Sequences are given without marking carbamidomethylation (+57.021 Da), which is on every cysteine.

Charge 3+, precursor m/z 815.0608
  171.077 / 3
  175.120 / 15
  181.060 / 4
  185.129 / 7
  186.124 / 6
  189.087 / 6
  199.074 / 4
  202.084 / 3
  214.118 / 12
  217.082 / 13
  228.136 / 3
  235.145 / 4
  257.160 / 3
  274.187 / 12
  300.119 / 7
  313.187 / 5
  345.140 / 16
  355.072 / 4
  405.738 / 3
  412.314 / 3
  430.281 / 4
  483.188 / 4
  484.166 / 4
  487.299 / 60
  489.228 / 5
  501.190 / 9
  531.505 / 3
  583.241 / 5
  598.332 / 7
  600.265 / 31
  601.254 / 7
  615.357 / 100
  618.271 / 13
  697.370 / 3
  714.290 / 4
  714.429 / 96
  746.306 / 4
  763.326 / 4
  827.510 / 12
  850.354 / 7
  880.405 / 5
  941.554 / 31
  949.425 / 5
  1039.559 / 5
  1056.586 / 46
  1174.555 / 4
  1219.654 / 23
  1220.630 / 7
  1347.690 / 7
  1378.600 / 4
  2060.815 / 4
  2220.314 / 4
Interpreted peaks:
y1 175.120
internal NV-CO 186.124
a2 189.087
b2-H2O 199.074
internal SN 202.084
internal NV 214.118
b2 217.082
internal NL 228.136
y2-NH3 257.160
y2 274.187
b3-H2O 300.119
internal GGVV 313.187
internal SEQ 345.140
y4 430.281
y5 487.299
b5-H2O 501.190
y6-NH3 598.332
b6-H2O 600.265
b6-NH3 601.254
y6 615.357
b6 618.271
y7 714.429
b7-H2O 763.326
y8 827.510
b8 880.405
y9 941.554
b9-H2O 949.425
y10-NH3 1039.559
y10 1056.586
y11 1219.654
y12 1347.690
Top hit: ESTSNVYVSEQYDNLVQGGVVR, very high, 99%
Mods: none; Intensity explained: 86%; Neutral mass: 2442.161 Da; Residues whose order the peaks leave open: E1-S2, T3-V6, Y7-V8, S9-E10, G19-V20

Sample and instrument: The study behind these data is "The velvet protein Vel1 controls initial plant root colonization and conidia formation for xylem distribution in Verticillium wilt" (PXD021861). Taxonomy: Verticillium dahliae JR2. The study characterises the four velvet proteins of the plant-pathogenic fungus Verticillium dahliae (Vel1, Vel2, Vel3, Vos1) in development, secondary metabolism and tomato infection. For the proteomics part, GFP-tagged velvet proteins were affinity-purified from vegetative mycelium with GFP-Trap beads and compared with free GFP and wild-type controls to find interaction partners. Proteins were subjected to digestion with trypsin. Instrument = Q Exactive HF. Note that fragments of known charge are reported as if singly charged.